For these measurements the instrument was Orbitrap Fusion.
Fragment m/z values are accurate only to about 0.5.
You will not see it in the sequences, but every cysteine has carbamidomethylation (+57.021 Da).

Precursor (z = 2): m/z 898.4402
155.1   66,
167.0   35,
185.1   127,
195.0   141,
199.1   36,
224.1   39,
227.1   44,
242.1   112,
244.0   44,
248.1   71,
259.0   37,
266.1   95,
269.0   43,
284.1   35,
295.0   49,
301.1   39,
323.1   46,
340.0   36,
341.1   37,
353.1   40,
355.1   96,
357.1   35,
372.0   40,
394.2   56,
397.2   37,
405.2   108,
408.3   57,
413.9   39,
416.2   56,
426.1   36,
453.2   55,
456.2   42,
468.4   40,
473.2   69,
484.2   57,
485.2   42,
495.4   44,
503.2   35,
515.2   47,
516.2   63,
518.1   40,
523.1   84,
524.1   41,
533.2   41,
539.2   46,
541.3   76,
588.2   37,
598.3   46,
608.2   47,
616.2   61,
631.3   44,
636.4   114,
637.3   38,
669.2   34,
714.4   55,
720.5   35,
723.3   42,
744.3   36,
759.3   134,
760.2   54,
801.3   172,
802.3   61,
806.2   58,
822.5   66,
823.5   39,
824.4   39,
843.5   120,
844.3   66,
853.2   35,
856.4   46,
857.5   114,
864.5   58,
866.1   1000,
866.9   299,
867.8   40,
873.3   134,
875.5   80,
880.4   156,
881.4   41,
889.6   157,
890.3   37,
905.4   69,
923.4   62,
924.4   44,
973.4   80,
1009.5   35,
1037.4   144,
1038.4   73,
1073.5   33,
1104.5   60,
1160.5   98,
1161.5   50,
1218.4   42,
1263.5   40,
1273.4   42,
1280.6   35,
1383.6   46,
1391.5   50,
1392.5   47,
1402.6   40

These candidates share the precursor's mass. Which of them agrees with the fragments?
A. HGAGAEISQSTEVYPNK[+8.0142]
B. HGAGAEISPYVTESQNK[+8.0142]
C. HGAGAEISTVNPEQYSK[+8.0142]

The answer is C. Matched b and y fragment ions: 17 for A, 18 for B and 23 for C.

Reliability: 99%
Interpreted peaks: 155.1 y1, 242.1 y2, 405.2 y3, 533.2 y4, 759.3 y6, 873.3 y7, 1073.5 y9, 1160.5 y10, 1402.6 y12, 801.3 y15²⁺, 195.0 b2, 266.1 b3, 323.1 b4, 394.2 b5, 523.1 b6, 636.4 b7, 723.3 b8, 923.4 b10, 1037.4 b11, 1263.5 b13, 1391.5 b14, 224.1 y2-H2O, 515.2 y4-H2O, 516.2 y4-NH3, 856.4 y7-NH3, 248.1 b3-H2O, 806.2 b9-H2O, 905.4 b10-H2O, 167.0 a2, 295.0 a4, 608.2 a7, 889.6 precursor-H2O²⁺, 760.2 y6 13C, 924.4 b10 13C, 1038.4 b11 13C, 1161.5 y10 13C, 1392.5 b14 13C